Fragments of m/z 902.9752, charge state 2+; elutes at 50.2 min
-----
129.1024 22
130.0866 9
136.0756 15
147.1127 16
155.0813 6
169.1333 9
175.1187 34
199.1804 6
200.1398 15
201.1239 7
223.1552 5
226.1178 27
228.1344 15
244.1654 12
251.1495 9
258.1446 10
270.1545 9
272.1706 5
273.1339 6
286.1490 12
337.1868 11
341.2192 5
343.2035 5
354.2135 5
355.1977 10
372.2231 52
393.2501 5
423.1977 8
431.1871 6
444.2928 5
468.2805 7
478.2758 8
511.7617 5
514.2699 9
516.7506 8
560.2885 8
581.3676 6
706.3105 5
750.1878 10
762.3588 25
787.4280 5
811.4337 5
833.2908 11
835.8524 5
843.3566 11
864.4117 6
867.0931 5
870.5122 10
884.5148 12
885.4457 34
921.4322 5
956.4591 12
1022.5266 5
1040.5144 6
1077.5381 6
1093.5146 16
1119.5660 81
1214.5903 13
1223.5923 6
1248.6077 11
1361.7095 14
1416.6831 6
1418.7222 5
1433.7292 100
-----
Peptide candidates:
* NLLHLHRPSYSDPQK, probability 0.99
Modifications: none
Molecular formula: C80H125N25O23
Calculated monoisotopic mass: 1803.9380 Da
Matched intensity: 38%
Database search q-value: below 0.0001
Protein's organism: Schistosoma mansoni
Order not shown by the fragments: N1-L2, P8-D12, P13-Q14
Peak annotations: 1433.73 b12, 372.22 y3, 129.10 y1-H2O, 147.11 y1, 228.13 b2, 200.14 a2, 136.08 imm(Y), 1214.59 y10, 884.51 b7, 258.14 y2-NH3, 355.20 y3-NH3, 130.09 y1-NH3, 478.28 b4, 1077.54 y9, 921.43 y8, 341.22 b3, 354.21 y3-H2O
Another precursor seems to contribute: AYGPGLEPHGNTVGNPAR/2 at m/z 903.95, with 175.12 y1, 514.27 y5, 1119.57 y11, 1248.61 y12, 1418.72 y14

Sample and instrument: The sample comes from Schistosoma mansoni. Sample details: material: male posterior third (back end); time: adult, 45 days after mouse infection; sex: male. The sample was digested using trypsin.